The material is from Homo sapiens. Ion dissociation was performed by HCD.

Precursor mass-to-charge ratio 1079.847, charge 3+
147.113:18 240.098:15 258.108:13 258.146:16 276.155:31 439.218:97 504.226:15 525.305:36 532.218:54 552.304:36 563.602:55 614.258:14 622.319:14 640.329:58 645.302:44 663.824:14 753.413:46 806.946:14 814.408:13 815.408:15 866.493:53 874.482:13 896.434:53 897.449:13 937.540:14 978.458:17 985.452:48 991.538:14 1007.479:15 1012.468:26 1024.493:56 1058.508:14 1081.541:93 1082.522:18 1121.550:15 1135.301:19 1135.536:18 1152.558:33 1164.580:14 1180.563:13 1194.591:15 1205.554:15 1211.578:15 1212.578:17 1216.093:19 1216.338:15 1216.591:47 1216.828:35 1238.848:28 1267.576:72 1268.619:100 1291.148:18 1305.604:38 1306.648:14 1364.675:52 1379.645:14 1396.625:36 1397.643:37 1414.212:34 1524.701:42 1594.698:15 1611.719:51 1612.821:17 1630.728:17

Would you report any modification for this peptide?
No reportable modification.

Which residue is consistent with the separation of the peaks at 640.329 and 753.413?
The residue mass of leucine or isoleucine (L/I) is 113.084, which matches the gap of 113.084.

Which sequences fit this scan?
{"PLGSAVDILATDDPNFSQEDQQDTQIYEK": "90%"}

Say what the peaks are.
147.113 is y1, 276.155 is y2, 439.218 is y3, 552.304 is y4, 896.434 is y7, 1024.493 is y8, 1152.558 is y9, 1267.576 is y10, 1396.625 is y11, 1524.701 is y12, 1611.719 is y13, 985.452 is y16²⁺, 525.305 is b6, 640.329 is b7, 753.413 is b8, 866.493 is b9, 937.540 is b10, 1268.619 is b13, 258.146 is y2-H2O, 1007.479 is y8-NH3, 1135.536 is y9-NH3, 1594.698 is y13-NH3, 1397.643 is y24-H2O²⁺, 622.319 is b7-H2O, 240.098 is internal QE-H2O, 258.108 is internal QE

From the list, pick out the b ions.
b6, b7, b8, b9, b10 and b13.

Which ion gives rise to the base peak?
For m/z 1268.619, the assignment is b13: the first 13 residues (PLGSAVDILATDD), charge 1+.

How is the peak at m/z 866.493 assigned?
The ion observed at m/z 866.493 is b9. It represents the first 9 residues (PLGSAVDIL), charge 1+.